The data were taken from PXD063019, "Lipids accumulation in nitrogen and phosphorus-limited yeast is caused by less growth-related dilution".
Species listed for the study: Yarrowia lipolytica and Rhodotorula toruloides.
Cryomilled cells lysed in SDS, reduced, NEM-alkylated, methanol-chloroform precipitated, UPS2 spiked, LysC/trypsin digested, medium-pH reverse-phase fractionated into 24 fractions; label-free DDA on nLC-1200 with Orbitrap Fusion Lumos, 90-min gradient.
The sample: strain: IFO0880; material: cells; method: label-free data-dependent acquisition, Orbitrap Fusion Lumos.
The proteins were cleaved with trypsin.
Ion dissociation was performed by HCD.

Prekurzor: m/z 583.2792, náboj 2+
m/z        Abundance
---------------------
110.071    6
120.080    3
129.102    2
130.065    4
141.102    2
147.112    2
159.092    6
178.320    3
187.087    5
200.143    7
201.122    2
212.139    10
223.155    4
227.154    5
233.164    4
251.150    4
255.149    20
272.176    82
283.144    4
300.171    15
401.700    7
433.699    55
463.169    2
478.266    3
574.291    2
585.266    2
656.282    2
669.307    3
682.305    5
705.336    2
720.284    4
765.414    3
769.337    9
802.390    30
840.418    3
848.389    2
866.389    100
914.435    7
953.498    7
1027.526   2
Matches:
  WIPSM(+15.99)MWAK (prob. 55%)
  WIPSMM(+15.99)WAK (prob. 45%)
The site of the modification is ambiguous.
Fragment annotation under the best match: y_1-H2O 129.102, y_1 147.112, immonium W 159.092, y_2-NH3 201.122, a_2 272.176, b_2 300.171, y_7-CH4SO²⁺ 401.700, y_7²⁺ 433.699, int PSM(+15.99)M 463.169, y_5 682.305, y_6-CH4SO 705.336, int PSM(+15.99)MWA 720.284, y_6 769.337, y_7-CH4SO 802.390, y_7 866.389